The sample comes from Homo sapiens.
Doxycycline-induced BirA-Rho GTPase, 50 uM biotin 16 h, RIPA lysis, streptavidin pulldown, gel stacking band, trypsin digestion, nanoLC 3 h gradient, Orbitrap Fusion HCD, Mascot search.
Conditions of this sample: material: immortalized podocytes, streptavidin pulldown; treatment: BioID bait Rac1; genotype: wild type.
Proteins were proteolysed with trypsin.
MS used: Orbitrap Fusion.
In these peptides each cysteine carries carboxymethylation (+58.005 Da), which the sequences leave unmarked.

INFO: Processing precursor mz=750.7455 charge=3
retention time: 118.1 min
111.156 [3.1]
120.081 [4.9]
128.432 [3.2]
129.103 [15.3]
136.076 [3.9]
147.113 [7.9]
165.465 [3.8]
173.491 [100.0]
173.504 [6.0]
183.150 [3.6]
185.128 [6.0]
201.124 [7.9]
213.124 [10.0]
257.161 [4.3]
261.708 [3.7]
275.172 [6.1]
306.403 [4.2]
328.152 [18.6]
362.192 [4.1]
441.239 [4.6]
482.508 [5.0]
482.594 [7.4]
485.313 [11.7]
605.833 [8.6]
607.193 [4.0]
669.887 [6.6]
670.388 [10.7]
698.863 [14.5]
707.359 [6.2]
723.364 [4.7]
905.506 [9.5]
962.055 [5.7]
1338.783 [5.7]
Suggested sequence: [Formyl]-ALDIDLDKPLADSEKLPIQK
How sure: very low, 35%
Alternative assignments: something unlisted, moderate, 65%
Measured neutral mass: 2249.215 Da
Matched peaks: 328.152 is b(3); 129.103 is y(1)-H2O; 485.313 is y(4); 670.388 is y(12)^2 13C; 213.124 is b(2); 905.506 is y(16)^2; 147.113 is y(1); 669.887 is y(12)^2; 275.172 is y(2); 185.128 is a(2); 1338.783 is y(12); 962.055 is y(17)^2; 441.239 is b(4); 257.161 is y(2)-H2O